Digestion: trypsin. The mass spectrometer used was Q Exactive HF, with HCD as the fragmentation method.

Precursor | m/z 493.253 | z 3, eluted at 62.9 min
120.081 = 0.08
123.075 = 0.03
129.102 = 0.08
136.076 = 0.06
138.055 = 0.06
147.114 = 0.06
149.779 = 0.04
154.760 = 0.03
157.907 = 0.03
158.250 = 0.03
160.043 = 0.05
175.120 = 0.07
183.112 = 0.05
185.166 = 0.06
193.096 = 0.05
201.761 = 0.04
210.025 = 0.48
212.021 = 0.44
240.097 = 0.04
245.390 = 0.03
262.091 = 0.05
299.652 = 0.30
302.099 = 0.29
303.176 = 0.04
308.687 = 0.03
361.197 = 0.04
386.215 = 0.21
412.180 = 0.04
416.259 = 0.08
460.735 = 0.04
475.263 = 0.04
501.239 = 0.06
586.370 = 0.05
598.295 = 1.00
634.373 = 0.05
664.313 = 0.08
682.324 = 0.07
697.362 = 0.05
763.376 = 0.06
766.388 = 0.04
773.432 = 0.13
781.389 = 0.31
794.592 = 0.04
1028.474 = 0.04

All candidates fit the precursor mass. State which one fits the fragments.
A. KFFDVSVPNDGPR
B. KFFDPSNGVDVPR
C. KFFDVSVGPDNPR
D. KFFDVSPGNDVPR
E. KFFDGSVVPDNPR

Answer: E, KFFDGSVVPDNPR.

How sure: 0.99
Assigned peaks:
120.08 immonium F
175.12 y1
299.65 y5++
386.22 y3
501.24 y4
598.30 y5
664.31 b6-H2O
682.32 b6
697.36 y6
763.38 b7-H2O
781.39 b7